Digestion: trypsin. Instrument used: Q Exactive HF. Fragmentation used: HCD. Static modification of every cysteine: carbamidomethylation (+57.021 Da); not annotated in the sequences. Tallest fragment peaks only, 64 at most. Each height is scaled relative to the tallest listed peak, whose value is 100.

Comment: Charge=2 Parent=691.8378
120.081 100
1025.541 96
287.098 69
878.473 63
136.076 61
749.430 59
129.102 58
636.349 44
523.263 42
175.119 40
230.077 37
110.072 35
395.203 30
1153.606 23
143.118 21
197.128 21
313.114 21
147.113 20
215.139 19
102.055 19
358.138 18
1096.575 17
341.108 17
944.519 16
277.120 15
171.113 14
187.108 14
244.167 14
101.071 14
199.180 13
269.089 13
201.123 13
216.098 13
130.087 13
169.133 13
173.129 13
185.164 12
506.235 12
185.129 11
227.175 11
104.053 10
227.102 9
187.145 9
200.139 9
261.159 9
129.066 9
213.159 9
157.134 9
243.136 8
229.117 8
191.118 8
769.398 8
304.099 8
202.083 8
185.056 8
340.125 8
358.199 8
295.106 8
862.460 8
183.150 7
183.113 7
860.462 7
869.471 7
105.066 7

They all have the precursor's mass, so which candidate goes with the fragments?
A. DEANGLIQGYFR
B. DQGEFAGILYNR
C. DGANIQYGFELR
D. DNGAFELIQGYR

DNGAFELIQGYR, choice D. The b and y ions that match come to 1 for A, 1 for B, 3 for C and 12 for D.

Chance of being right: 99%
Interpreted peaks: Q immonium 101.071, E immonium 102.055, F immonium 120.081, internal-GA 129.066, Y immonium 136.076, y_1 175.119, internal-LI-CO 199.180, a_2 202.083, internal-EL-CO 215.139, internal-LI 227.175, b_2 230.077, internal-EL 243.136, b_3-H2O 269.089, internal-FE 277.120, b_3 287.098, b_4-H2O 340.125, b_4-NH3 341.108, b_4 358.138, y_3 395.203, y_4-NH3 506.235, y_4 523.263, y_5 636.349, y_6 749.430, y_7-H2O 860.462, y_7 878.473, y_8 1025.541, y_9 1096.575, y_10 1153.606